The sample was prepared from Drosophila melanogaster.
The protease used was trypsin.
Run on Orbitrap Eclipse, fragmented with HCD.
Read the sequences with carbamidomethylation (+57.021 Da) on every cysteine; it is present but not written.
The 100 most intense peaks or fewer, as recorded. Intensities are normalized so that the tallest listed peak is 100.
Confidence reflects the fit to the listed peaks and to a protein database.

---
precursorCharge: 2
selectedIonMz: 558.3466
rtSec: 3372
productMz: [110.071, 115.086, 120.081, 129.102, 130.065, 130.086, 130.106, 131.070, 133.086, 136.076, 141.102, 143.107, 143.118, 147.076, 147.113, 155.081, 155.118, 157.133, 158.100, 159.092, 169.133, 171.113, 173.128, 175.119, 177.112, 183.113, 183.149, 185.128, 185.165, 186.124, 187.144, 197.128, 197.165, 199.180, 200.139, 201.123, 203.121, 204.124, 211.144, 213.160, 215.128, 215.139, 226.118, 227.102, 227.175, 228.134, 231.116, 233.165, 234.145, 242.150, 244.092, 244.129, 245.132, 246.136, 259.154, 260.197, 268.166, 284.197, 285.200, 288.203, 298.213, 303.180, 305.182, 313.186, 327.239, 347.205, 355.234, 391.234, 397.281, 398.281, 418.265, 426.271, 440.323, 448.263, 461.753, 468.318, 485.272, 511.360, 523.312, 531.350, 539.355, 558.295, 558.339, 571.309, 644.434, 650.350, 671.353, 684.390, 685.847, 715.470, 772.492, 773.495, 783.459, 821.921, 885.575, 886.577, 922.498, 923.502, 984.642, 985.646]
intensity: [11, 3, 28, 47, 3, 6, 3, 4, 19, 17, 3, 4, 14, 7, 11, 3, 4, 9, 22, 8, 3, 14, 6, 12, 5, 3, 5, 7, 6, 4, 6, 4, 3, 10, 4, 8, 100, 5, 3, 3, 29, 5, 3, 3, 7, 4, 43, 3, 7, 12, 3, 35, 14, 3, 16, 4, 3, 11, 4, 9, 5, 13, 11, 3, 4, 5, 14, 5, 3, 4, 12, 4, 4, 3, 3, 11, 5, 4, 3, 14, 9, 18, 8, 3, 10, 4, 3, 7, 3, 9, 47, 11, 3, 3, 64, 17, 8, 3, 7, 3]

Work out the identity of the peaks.
147.113 y1 +K
234.145 y2 +S
305.182 y3 +A
418.265 y4 +L
531.350 y5 +L
644.434 y6 +I
715.470 y7 +A
772.492 y8 +G
885.575 y9 +L
984.642 y10 +V
231.116 b2 +MV
129.102 y1-18
130.086 y1-17
203.121 a2
242.150 internal LGA
298.213 internal AIL
355.234 internal LGAI
130.106 y1-18 M+1
204.124 a2 M+1
773.495 y8 M+1
886.577 y9 M+1
985.646 y10 M+1

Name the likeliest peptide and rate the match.
MVLGAILLASK (prob. 99%)

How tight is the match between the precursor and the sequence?
The calculated m/z equals 558.3465; accordingly, the error equals +0.2 ppm.